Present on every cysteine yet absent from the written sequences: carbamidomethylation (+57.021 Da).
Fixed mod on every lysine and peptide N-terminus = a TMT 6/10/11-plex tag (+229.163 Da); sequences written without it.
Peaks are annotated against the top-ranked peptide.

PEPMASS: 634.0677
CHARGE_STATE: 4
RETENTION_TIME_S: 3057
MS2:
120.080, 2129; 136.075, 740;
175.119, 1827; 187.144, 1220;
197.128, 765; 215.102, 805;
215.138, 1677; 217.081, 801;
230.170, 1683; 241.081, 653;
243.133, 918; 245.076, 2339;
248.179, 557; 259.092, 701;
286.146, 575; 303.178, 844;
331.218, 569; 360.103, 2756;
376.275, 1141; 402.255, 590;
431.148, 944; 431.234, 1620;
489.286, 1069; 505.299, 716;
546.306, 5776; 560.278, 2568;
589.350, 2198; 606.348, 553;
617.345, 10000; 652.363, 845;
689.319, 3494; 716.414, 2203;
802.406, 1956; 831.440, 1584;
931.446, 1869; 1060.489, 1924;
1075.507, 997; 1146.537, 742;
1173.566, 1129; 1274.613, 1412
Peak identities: 175.119 -> y(1), 303.178 -> y(2), 431.234 -> y(3), 560.278 -> y(4), 689.319 -> y(5), 802.406 -> y(6), 931.446 -> y(7), 1060.489 -> y(8), 1173.566 -> y(9), 1274.613 -> y(10), 331.218 -> b(1), 402.255 -> b(2), 489.286 -> b(3), 546.306 -> b(4), 617.345 -> b(5), 716.414 -> b(6), 831.440 -> b(7), 1075.507 -> b(9), 1146.537 -> b(10), 589.350 -> a(5), 187.144 -> internal LT-CO, 197.128 -> internal LT-H2O, 215.102 -> internal VD, 215.138 -> internal LT, 217.081 -> internal DE-CO, 241.081 -> internal EE-H2O, 243.133 -> internal LE, 245.076 -> internal DE, 259.092 -> internal EE, 360.103 -> internal DED, 230.170 -> cleaved tag
Best match: TASGAVDEDALTLEELEEQQR
Posterior probability: 99%
Not ruled out: none
Formula: C102[13C]4H174N27[15N]O43
Monoisotopic mass: 2532.2394 Da
Mass error: +0.9 ppm
Share of listed intensity explained: 88%
Backbone bonds with an ion: 19 of 20
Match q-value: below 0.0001
Protein match: Zinc finger CCHC domain-containing protein 8 (ZCCHC8, Q6NZY4)
Protein positions: 505-525
Taxon: Homo sapiens
Order taken from the database: E8-D9

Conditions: The sample is from Homo sapiens. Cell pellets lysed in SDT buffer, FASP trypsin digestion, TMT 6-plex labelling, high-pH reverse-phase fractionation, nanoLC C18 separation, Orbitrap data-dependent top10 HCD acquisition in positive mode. Experimental condition: strain: SaOS-2; material: osteosarcoma cells; tmt mix: MST4 overexpression and empty vector control, three replicates each. Enzyme used for proteolysis: trypsin. Note that the data were acquired on Orbitrap Fusion with HCD fragmentation.